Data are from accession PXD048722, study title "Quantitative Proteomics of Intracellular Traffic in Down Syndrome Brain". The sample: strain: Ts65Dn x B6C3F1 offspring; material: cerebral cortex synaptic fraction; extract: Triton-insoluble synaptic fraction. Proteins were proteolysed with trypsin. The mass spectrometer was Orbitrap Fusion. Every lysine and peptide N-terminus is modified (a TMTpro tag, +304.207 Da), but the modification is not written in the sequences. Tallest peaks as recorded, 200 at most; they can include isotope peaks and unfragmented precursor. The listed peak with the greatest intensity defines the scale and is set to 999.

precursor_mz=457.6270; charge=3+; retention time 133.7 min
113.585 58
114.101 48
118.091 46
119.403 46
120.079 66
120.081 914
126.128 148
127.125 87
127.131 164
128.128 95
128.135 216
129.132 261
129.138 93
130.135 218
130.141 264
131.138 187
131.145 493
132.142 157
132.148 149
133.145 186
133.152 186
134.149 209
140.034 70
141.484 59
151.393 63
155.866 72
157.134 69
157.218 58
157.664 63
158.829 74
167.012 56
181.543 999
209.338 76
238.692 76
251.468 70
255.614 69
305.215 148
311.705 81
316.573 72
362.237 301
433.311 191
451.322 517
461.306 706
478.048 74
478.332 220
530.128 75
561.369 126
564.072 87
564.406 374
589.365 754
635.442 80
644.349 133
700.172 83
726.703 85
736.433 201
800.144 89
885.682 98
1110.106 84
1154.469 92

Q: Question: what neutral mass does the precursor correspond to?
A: 1369.859 Da, where the mass equals 3 times (m/z − 1.00728).

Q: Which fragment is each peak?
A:
120.081	imm F
126.128	reporter ion
127.125	reporter ion
127.131	reporter ion
128.128	reporter ion
128.135	reporter ion
129.132	reporter ion
129.138	reporter ion
130.135	reporter ion
130.141	reporter ion
131.138	reporter ion
131.145	reporter ion
132.142	reporter ion
132.148	reporter ion
133.145	reporter ion
133.152	reporter ion
134.149	reporter ion
305.215	tag ion
362.237	b1
433.311	a2
451.322	y1
461.306	b2
561.369	a3
564.406	y2
589.365	b3
635.442	y3
736.433	b4

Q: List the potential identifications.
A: GVQFALK [99%]

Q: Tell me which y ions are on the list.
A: y1, y2 and y3.

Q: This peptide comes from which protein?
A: Phosphatidylglycerophosphatase and protein-tyrosine phosphatase 1 (Ptpmt1, Q66GT5), residues 114 to 120.

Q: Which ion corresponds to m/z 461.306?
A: m/z 461.306: b2, the first 2 residues (GV), charge 1+.

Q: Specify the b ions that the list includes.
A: b1, b2, b3 and b4.